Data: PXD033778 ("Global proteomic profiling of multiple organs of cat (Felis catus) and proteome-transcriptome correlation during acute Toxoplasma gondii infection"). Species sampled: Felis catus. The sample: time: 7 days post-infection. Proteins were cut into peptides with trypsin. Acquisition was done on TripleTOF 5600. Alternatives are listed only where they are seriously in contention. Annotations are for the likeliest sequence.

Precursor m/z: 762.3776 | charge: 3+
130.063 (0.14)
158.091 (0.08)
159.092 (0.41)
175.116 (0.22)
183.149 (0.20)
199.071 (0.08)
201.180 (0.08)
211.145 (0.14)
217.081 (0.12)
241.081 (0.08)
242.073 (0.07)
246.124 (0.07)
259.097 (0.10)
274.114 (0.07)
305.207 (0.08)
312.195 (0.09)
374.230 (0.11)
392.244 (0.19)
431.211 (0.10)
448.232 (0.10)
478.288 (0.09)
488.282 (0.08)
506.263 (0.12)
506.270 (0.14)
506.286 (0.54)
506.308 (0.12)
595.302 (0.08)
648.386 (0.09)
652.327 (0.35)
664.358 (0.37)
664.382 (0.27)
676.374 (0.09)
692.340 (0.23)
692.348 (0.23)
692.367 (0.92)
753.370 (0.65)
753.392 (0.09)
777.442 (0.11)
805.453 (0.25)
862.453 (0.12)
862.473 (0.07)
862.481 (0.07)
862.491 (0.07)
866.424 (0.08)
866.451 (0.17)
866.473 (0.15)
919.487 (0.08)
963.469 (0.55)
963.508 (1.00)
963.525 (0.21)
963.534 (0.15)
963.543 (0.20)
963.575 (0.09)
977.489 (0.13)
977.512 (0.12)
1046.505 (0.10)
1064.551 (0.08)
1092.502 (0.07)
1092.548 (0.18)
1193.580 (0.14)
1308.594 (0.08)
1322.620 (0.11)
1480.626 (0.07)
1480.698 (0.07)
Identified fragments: 158.091 -> y1-NH3, 159.092 -> immonium W, 175.116 -> y1, 183.149 -> internal PL-CO, 199.071 -> internal SE-H2O, 211.145 -> internal PL, 217.081 -> internal SE, 312.195 -> internal PLT, 392.244 -> b1, 431.211 -> y3-NH3, 448.232 -> y3, 478.288 -> a2, 488.282 -> b2-H2O, 506.286 -> b2, 595.302 -> y4, 652.327 -> y5, 664.382 -> a3, 692.367 -> b3, 753.370 -> y6, 805.453 -> b4, 862.473 -> b5, 866.451 -> y7, 963.508 -> y8, 977.489 -> b6, 1064.551 -> b7, 1092.548 -> y9, 1193.580 -> b8, 1322.620 -> b9, 1480.698 -> y13
Leading candidate: (itraq8)-SNWLGDSEEPLTGFSWR
Est. probability: 99%
Mods: an iTRAQ 8-plex tag on the N-terminus; Molecular formula: C96[13C]7H149N26[15N]O32; Matched intensity: 60%; Cleavages seen: 15 of 16; Precursor neutral mass: 2284.111 Da